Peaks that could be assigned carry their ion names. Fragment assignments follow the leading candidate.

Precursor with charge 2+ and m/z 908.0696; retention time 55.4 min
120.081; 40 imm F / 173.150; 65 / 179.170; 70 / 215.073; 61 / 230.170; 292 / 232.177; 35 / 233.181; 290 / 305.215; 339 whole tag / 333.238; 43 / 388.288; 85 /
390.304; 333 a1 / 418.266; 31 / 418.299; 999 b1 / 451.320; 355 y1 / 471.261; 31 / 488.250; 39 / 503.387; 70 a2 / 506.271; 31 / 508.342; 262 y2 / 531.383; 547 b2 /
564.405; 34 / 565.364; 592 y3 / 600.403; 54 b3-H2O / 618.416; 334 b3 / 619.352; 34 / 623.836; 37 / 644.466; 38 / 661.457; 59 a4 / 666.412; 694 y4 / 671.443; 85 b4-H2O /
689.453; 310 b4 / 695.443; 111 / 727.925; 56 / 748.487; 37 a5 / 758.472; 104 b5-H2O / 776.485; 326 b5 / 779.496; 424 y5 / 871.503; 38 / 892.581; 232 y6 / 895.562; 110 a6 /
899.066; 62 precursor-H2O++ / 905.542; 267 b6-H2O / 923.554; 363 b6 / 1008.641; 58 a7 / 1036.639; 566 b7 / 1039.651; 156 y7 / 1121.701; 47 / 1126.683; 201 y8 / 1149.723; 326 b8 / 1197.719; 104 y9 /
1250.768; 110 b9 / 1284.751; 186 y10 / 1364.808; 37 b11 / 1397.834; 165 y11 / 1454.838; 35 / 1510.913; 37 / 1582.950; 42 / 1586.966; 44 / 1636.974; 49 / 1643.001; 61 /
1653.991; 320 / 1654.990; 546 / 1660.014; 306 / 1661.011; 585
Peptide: [TMTpro]-LLSASFLLTGGK[TMTpro]
Probability correct: 99%
Modified residues: a TMTpro tag on the N-terminus and a TMTpro tag on K12 | Formula: C72[13C]14H145N15[15N]4O22 | Calculated monoisotopic mass: 1814.1163 Da | Error: +4.6 ppm | Share of listed intensity explained: 72% | Backbone bonds with an ion: 11 of 11 | Protein: Huntingtin (HTT, P42858) | Residues: 687-698 | Taxon: Homo sapiens | Residues the ladder does not order: none

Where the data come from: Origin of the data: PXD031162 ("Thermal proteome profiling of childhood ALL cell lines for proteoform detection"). Sample source (organism): Homo sapiens. Experimental condition: material: cells; health: childhood B cell precursor acute lymphoblastic leukemia; extract: soluble protein after heat treatment; fraction: 56. enzyme=trypsin. The instrument in this experiment was Q Exactive HF; ions were fragmented by HCD.